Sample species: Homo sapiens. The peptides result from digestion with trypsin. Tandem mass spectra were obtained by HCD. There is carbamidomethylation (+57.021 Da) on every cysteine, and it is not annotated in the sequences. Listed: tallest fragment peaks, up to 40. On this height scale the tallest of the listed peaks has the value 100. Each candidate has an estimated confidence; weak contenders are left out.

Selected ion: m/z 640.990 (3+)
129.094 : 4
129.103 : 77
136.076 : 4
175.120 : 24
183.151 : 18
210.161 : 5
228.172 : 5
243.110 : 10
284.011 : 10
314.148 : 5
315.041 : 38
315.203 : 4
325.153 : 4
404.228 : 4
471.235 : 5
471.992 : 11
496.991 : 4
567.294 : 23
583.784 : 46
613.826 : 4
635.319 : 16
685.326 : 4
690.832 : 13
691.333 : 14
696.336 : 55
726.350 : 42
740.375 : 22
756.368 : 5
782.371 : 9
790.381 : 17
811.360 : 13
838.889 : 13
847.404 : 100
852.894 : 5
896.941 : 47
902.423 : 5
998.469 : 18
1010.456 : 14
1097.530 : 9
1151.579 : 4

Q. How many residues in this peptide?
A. A total of 16 residues.

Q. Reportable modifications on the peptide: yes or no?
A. No.

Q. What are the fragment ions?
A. 175.120 -> y(1); 404.228 -> y(3); 567.294 -> y(4); 696.336 -> y(5); 811.360 -> y(6); 1010.456 -> y(8); 583.784 -> y(9) 2+; 690.832 -> y(11) 2+; 726.350 -> y(12) 2+; 790.381 -> y(13) 2+; 847.404 -> y(14) 2+; 896.941 -> y(15) 2+; 228.172 -> b(2); 838.889 -> y(14)-NH3 2+; 210.161 -> b(2)-H2O; 635.319 -> p-NH3 3+; 243.110 -> NQ internal; 314.148 -> NQA internal; 471.235 -> DRAQ internal; 136.076 -> immonium Y; 691.333 -> y(11) 2+ M+1

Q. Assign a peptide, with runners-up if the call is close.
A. KVNQAVDRAQDEYTQR
Confidence: very strong
Other contenders: none